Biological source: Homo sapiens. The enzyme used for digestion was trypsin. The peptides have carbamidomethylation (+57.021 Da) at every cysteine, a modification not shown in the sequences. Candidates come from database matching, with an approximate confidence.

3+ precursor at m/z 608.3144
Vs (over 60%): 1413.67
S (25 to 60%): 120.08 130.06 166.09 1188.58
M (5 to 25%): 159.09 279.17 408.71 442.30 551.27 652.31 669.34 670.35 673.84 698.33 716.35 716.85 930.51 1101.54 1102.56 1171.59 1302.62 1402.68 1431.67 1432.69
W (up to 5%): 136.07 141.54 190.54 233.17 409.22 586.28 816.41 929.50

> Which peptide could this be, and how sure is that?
{"IRFHDFLGDSWGILF": "99%"}

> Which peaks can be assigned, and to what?
166.09  y1
279.17  y2
669.34  b5
816.41  b6
408.71  b6²⁺
929.50  b7
1101.54  b9
551.27  b9²⁺
1188.58  b10
1431.67  b12
716.35  b12²⁺
652.31  b5-NH3
586.28  b10-NH3²⁺
1413.67  b12-H2O
120.08  F immonium
159.09  W immonium
930.51  b7 isotope

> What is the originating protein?
Peroxiredoxin-6 (PRDX6, P30041), residues 23 to 37.

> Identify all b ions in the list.
b5, b6, b7, b9, b10 and b12.

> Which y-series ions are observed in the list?
y1 and y2.